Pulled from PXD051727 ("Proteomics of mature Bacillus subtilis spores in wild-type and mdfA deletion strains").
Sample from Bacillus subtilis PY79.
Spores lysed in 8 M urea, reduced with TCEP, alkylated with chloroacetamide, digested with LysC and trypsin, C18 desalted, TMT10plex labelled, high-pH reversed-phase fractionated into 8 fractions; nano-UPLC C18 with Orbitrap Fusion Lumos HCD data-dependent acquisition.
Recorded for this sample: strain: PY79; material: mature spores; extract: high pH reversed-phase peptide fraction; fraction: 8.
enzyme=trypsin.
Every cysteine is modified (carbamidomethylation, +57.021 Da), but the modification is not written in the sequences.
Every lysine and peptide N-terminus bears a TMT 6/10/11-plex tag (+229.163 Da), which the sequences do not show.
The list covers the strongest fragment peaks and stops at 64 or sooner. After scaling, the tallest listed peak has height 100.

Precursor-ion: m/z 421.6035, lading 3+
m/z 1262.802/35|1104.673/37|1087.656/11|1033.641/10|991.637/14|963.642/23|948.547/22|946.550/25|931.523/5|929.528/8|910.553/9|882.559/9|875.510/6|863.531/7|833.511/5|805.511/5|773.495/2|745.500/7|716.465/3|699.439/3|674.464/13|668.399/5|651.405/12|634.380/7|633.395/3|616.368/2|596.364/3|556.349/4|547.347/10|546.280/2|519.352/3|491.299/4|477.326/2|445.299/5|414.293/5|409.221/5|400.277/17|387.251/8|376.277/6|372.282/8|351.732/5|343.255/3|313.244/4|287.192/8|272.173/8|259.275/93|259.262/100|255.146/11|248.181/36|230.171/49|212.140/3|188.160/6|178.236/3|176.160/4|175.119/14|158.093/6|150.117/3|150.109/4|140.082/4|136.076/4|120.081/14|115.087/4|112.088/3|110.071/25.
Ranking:
  GLFSKPR: 0.99
Mods: only the fixed ones | Elemental formula: C53[13C]8H101N13[15N]2O13 | Calculated mass: 1261.7912 Da | Precursor error: -2.0 ppm | Backbone bonds with an ion: 6 of 6 | Taxon: Bacillus subtilis | Neutral mass: 1261.789 Da | Order not fixed by the main ion series: none
Assignments: 175.119: y_1+ +R | 272.173: y_2+ +P | 716.465: y_4+ +SK | 863.531: y_5+ +F | 287.192: b_1+ +G | 400.277: b_2+ +L | 547.347: b_3+ +F | 634.380: b_4+ +S | 991.637: b_5+ +K | 158.093: y_1-NH3+ | 255.146: y_2-NH3+ | 699.439: y_4-NH3+ | 616.368: b_4-H2O+ | 372.282: a_2+ | 519.352: a_3+ | 963.642: a_5+ | 1262.802: precursor+ | 112.088: immonium R-NH3 | 120.081: immonium F | 230.171: intact tag